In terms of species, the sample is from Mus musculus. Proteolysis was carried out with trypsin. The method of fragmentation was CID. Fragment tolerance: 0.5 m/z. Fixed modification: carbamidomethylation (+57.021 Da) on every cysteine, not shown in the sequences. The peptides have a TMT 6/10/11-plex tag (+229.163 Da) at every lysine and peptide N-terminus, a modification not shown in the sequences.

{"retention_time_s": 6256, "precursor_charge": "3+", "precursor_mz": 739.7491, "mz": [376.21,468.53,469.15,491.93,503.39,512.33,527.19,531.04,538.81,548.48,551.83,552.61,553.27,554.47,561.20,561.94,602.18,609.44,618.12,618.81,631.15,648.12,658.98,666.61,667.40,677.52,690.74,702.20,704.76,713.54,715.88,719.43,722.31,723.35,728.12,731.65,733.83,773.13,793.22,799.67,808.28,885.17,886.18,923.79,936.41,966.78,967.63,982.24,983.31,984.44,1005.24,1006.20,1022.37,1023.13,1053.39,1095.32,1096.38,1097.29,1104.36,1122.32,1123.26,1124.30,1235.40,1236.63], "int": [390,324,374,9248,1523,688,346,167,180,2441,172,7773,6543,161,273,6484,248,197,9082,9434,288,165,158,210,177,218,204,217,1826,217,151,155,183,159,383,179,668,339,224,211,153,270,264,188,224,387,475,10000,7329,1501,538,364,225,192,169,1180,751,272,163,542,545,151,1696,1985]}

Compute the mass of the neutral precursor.
2216.225 Da, obtained as 3 × (m/z − 1.00728).

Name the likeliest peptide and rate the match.
1. TDTLLYSVLPPSVANELR 99%

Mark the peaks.
982.24: y9+
618.81: b9++
491.93: y9++
983.31: y9+ M+1
548.48: y10++
1235.40: b9+
1095.32: y10+
1096.38: y10+ M+1
1122.32: b8+
1005.24: b7-H2O+
1006.20: b7-H2O+ M+1
773.13: b5+
885.17: y8+
602.18: y5+
936.41: b6+
666.61: b10++

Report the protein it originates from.
Guanylate cyclase soluble subunit beta-1 (Gucy1b1, O54865), residues 390 to 407.

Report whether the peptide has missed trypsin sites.
Zero.

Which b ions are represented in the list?
b5, b6, b8, b9 and b10.

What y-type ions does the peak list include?
y5, y8, y9 and y10.